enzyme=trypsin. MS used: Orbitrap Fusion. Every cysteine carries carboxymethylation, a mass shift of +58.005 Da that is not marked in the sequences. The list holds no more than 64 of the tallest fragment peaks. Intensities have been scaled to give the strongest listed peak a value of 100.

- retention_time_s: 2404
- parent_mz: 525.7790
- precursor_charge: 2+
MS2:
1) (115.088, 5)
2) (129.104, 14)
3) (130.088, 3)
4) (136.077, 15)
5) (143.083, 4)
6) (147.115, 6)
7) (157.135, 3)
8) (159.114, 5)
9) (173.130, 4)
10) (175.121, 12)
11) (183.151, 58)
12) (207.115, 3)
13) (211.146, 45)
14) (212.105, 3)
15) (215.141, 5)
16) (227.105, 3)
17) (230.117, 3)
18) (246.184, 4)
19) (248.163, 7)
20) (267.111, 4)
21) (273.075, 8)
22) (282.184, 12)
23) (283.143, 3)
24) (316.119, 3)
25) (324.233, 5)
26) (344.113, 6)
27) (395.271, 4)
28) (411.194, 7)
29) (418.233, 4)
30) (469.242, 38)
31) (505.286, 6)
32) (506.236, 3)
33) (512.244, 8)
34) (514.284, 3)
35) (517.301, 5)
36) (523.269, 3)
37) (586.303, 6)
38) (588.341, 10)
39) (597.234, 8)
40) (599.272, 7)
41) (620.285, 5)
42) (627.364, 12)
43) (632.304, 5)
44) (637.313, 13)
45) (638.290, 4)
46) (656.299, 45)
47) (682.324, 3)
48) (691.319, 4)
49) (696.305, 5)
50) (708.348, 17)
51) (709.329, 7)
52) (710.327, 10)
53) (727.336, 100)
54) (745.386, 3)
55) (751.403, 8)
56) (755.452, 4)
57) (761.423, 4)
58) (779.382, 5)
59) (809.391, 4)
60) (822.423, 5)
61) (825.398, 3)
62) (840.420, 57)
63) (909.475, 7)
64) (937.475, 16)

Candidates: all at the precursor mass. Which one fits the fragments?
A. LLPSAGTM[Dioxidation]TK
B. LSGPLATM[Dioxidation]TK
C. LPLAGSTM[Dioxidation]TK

LPLAGSTM[Dioxidation]TK, labeled C. Matches (b and y ions) = 8 for A, 6 for B and 13 for C.

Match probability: 90%
Fragment assignments: y7 (727.336); a2 (183.151); y8 (840.420); y6 (656.299); b2 (211.146); y9++ (469.242); y9 (937.475); y1-H2O (129.104); PLA internal (282.184); y4 (512.244); y5 (599.272); y2 (248.163); y3 (411.194); y7-H2O (709.329); y1 (147.115); b3 (324.233); y6-H2O (638.290); b4 (395.271); y1-NH3 (130.088)